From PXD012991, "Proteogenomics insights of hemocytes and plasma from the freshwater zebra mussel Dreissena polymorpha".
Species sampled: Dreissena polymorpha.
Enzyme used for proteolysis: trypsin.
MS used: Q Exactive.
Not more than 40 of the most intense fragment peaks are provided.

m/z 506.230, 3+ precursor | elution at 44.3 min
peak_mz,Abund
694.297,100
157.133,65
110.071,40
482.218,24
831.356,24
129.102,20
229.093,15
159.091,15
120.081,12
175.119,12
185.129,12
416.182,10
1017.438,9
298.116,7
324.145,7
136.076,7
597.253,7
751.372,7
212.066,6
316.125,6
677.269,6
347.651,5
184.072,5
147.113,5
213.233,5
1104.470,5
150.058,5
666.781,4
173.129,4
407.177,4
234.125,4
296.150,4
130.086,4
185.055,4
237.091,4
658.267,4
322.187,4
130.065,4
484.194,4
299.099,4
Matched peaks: {"175.119": "y1 +R", "322.187": "y2 +F", "482.218": "y3 +C[Carbamidomethyl]", "694.297": "y5 +PD", "347.651": "y5++", "831.356": "y6 +H", "416.182": "y6++", "1017.438": "y7 +W", "1104.470": "y8 +S", "666.781": "y10++ +NN", "185.129": "b2 +AL", "677.269": "y5-NH3", "407.177": "y6-H2O++", "658.267": "y10-NH3++", "157.133": "a2", "229.093": "int. NN", "296.150": "int. WH-CO", "298.116": "int. NNS-H2O", "316.125": "int. NNS", "324.145": "int. WH", "110.071": "imm(H)", "120.081": "imm(F)", "159.091": "imm(W)"}
Rank 1: ALNNSWHPDC[Carbamidomethyl]FR (0.99)
Mods: carbamidomethylation on C10
Elemental formula: C66H93N21O19S
Monoisotopic mass: 1515.6677 Da
Matched intensity: 80%
Backbone bonds with an ion: 8 of 11
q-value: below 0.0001
Observed mass: 1515.668 Da
Order not fixed by the main ion series: A1-L2, P8-D9